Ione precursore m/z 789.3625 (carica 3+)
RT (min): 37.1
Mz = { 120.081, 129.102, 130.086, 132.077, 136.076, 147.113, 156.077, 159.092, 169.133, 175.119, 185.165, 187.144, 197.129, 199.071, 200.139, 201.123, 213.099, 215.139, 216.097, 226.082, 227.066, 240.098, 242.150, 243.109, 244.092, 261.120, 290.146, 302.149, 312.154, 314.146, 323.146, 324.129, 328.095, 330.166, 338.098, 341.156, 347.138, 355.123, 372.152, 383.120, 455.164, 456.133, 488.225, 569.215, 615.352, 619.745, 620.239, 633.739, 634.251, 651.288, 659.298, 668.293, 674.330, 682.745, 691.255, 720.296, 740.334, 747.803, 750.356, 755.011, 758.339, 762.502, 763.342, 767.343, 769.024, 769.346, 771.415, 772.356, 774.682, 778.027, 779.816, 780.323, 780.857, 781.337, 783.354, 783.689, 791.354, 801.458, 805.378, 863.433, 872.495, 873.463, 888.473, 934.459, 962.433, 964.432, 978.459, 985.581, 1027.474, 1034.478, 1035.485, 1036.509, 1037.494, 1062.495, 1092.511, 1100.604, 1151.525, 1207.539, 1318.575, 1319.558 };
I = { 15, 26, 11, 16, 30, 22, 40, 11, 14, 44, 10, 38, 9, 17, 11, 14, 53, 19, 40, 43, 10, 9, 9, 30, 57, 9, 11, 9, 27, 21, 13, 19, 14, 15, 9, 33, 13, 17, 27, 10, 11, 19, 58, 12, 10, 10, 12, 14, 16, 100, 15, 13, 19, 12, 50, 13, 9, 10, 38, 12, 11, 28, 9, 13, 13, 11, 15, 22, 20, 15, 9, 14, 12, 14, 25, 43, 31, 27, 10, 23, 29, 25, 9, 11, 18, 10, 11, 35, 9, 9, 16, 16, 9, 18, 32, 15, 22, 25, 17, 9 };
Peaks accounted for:
mz,ion
175.119,y1
615.352,y5
801.458,y7
872.495,y8
985.581,y9
1100.604,y10
1062.495,y19++
243.109,b2
314.146,b3
633.739,b11++
691.255,b12++
747.803,b13++
226.082,b2-NH3
682.745,b12-NH3++
783.354,prec-H2O+++
783.689,prec-NH3+++
136.076,Imm-Y
Matches:
* NQALNTDNYGHDLASVQALQR + a calcium ion in place of two protons (+37.947 Da) (site open) [uncertain]
Observed mass: 2365.066 Da

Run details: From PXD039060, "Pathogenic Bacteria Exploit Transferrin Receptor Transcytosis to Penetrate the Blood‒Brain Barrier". Organism of origin: Homo sapiens. The sample: strain: HBMEC (human brain microvascular endothelial cells). The digestion used trypsin. The measurements used Q Exactive HF as the mass spectrometer and HCD for fragmentation.